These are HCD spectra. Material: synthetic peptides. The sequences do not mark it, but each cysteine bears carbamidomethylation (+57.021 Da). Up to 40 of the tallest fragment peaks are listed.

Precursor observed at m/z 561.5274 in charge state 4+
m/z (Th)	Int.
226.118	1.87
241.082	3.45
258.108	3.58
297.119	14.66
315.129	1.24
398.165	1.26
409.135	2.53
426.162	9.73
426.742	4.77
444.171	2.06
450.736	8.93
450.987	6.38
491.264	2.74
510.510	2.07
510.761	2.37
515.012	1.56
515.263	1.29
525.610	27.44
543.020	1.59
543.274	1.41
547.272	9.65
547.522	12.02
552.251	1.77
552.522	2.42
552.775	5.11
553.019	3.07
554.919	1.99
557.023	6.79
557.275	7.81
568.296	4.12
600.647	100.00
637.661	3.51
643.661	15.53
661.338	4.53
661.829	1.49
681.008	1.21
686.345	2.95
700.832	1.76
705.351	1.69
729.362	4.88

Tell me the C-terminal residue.
Arginine (R)

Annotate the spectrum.
mz,ion
426.742,y7++
491.264,y8++
661.338,y11++
525.610,y13+++
568.296,y14+++
600.647,y15+++
643.661,y16+++
686.345,y17+++
515.012,y17++++
705.351,y18+++
315.129,b3
444.171,b4
297.119,b3-H2O
426.162,b4-H2O
557.023,p-H2O++++
557.275,p-NH3++++
226.118,int. PQ
258.108,int. QE
515.263,y17++++ isotope

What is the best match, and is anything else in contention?
EGQEPQPRPQDEPRAQQPR (0.99)